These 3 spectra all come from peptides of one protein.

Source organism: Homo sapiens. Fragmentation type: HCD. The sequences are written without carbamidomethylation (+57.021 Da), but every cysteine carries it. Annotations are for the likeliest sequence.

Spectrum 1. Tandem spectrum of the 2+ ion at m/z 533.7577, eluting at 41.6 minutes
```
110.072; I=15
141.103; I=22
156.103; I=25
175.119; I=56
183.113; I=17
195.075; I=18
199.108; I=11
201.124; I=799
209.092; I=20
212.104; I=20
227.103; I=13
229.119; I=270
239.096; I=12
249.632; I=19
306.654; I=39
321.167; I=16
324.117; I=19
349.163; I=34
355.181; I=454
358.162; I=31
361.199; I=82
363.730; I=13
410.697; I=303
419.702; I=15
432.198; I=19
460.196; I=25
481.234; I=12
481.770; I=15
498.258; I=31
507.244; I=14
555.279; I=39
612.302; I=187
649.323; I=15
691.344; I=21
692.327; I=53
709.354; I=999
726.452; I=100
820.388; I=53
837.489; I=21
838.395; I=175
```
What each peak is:
175.12  y1 +R
361.20  y2 +W
498.26  y3 +H
555.28  y4 +G
612.30  y5 +G
306.65  y5++
709.35  y6 +P
355.18  y6++
838.40  y7 +E
419.70  y7++
229.12  b2 +DI
358.16  b3 +E
481.23  y3-NH3
692.33  y6-NH3
820.39  y7-H2O
410.70  y7-H2O++
201.12  a2
199.11  internal EP-CO
209.09  internal EP-H2O
212.10  internal PGG
227.10  internal EP
349.16  internal PGGH
110.07  immonium H
Putative IDs:
1. DIEPGGHWR (0.99)

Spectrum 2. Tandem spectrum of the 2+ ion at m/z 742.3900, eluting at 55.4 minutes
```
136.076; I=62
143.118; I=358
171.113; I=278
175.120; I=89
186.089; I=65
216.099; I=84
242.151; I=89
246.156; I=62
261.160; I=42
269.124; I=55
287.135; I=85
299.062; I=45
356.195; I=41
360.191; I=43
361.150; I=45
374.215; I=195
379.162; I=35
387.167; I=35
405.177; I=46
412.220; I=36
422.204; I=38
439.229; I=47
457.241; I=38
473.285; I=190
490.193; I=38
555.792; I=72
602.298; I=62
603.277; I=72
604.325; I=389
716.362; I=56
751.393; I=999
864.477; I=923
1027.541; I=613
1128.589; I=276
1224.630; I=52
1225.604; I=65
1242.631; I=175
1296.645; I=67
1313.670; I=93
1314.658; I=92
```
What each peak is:
175.12  y1 +R
246.16  y2 +A
374.22  y3 +Q
473.29  y4 +V
604.33  y5 +M
751.39  y6 +F
864.48  y7 +L
1027.54  y8 +Y
1128.59  y9 +T
1242.63  y10 +N
1313.67  y11 +A
171.11  b2 +GI
242.15  b3 +A
356.20  b4 +N
457.24  b5 +T
555.79  y9-H2O++
1224.63  y10-H2O
1225.60  y10-NH3
1296.65  y11-NH3
439.23  b5-H2O
602.30  b6-H2O
603.28  b6-NH3
716.36  b7-NH3
143.12  a2
186.09  internal AN
216.10  internal NT
261.16  internal LF
269.12  internal ANT-H2O
287.14  internal ANT
361.15  internal NTY-H2O
379.16  internal NTY
136.08  immonium Y
Putative IDs:
1. GIANTYLFMVQAR (0.99)

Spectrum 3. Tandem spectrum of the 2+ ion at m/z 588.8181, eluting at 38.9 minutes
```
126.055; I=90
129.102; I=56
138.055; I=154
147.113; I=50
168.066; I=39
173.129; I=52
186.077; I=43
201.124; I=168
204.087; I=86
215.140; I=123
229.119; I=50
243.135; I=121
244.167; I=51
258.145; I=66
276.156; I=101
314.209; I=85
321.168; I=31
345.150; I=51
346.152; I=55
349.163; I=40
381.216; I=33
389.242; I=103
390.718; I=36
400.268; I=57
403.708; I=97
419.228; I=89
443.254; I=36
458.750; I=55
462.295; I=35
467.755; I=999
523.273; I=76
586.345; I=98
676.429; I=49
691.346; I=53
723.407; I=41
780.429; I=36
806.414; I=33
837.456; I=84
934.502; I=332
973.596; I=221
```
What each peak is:
147.11  y1 +K
244.17  y2 +P
400.27  y3 +R
586.35  y4 +W
723.41  y5 +H
780.43  y6 +G
390.72  y6++
837.46  y7 +G
419.23  y7++
934.50  y8 +P
467.76  y8++
243.14  b2 +IE
129.10  y1-H2O
523.27  y9-H2O++
215.14  a2
349.16  internal PGGH
691.35  internal PGGHWR
Putative IDs:
1. IEPGGHWRPK (0.99)

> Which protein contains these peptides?
Beta-1,4-galactosyltransferase 6 (B4GALT6, Q9UBX8).

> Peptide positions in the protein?
GIANTYLFMVQAR (37-49), DIEPGGHWR (140-148), IEPGGHWRPK (141-150).

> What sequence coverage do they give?
Of the 382 residues in the protein, the peptides cover 24, or 6%.